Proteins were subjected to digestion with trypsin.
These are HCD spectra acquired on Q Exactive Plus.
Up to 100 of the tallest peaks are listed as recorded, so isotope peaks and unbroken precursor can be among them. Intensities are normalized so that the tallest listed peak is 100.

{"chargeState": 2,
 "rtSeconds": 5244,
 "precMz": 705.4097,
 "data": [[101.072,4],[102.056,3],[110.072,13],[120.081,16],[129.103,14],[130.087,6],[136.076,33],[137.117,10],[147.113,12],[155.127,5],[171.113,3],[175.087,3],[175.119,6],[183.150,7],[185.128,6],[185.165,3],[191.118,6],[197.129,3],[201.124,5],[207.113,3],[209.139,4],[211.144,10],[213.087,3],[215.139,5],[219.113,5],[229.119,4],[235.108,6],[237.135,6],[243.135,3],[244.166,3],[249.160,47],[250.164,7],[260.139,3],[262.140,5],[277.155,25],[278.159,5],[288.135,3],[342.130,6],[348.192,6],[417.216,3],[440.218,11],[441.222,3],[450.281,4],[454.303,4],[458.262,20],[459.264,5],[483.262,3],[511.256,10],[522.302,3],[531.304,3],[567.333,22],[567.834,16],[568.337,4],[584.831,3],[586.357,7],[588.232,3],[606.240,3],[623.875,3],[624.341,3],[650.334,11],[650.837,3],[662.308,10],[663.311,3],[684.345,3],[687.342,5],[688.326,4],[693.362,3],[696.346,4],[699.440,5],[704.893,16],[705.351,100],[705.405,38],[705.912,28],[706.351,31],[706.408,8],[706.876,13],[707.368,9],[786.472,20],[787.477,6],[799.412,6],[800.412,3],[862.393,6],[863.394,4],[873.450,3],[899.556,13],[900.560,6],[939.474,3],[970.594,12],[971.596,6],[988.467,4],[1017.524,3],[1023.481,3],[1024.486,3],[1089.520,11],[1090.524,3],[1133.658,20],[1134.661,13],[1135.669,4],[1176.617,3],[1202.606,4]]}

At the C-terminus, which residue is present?
K, lysine.

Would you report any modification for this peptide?
The answer is no.

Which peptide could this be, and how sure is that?
YIYALSLKPVDK (high)

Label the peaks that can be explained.
129.103 = y1-H2O+ | 130.087 = y1-NH3+ | 136.076 = immonium Y | 147.113 = y1+ | 185.128 = int AL | 197.129 = int PV | 201.124 = int LS | 207.113 = int YA-CO | 235.108 = int YA | 249.160 = a2+ | 250.164 = a2+ M+1 | 262.140 = y2+ | 277.155 = b2+ | 278.159 = b2+ M+1 | 348.192 = int IYA | 440.218 = b3+ | 441.222 = b3+ M+1 | 450.281 = y8++ | 458.262 = y4+ | 459.264 = y4+ M+1 | 483.262 = a4+ | 511.256 = b4+ | 567.333 = y10++ | 567.834 = y10++ M+1 | 568.337 = y10++ M+2 | 586.357 = y5+ | 623.875 = y11++ | 624.341 = b5+ | 693.362 = b6-H2O+ | 699.440 = y6+ | 705.405 = precursor++ | 705.912 = precursor++ M+1 | 706.408 = precursor++ M+2 | 786.472 = y7+ | 787.477 = y7+ M+1 | 899.556 = y8+ | 900.560 = y8+ M+1 | 970.594 = y9+ | 971.596 = y9+ M+1 | 1133.658 = y10+ | 1134.661 = y10+ M+1 | 1135.669 = y10+ M+2

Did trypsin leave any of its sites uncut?
Missed cleavages: none.

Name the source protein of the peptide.
CWF19-like protein 1 homolog (CG7741, A1Z8J0), residues 257 to 268; the same sequence is also encoded elsewhere (other genes: 2).